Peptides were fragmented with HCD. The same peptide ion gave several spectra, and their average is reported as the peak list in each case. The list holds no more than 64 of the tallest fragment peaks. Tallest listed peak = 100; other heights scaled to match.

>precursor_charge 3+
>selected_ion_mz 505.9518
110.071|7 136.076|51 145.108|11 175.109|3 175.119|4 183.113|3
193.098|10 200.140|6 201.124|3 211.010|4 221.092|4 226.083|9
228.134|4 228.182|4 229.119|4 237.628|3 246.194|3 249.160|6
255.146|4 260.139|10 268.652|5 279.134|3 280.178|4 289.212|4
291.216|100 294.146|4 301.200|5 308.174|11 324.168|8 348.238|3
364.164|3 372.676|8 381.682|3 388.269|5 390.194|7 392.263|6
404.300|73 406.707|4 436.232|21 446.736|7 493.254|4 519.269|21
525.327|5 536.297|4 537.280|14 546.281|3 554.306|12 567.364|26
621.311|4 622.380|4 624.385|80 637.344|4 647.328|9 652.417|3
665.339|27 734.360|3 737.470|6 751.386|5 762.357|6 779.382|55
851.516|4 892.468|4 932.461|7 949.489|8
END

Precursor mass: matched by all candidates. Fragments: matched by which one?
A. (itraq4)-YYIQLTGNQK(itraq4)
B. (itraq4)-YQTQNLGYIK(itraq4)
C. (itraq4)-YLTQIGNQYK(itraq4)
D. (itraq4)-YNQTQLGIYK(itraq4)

(itraq4)-YQTQNLGYIK(itraq4), candidate B.

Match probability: 0.99
Matched peaks:
291.216	y1 +K(itraq4)
404.300	y2 +I
567.364	y3 +Y
624.385	y4 +G
737.470	y5 +L
851.516	y6 +N
308.174	b1 +(itraq4)-Y
436.232	b2 +Q
537.280	b3 +T
665.339	b4 +Q
779.382	b5 +N
892.468	b6 +L
949.489	b7 +G
519.269	b3-H2O
647.328	b4-H2O
762.357	b5-NH3
932.461	b7-NH3
280.178	a1
637.344	a4
751.386	a5
193.098	int(GY-CO)
200.140	int(NL-CO)
221.092	int(GY)
228.134	int(NL)
136.076	imm(Y)
145.108	intact tag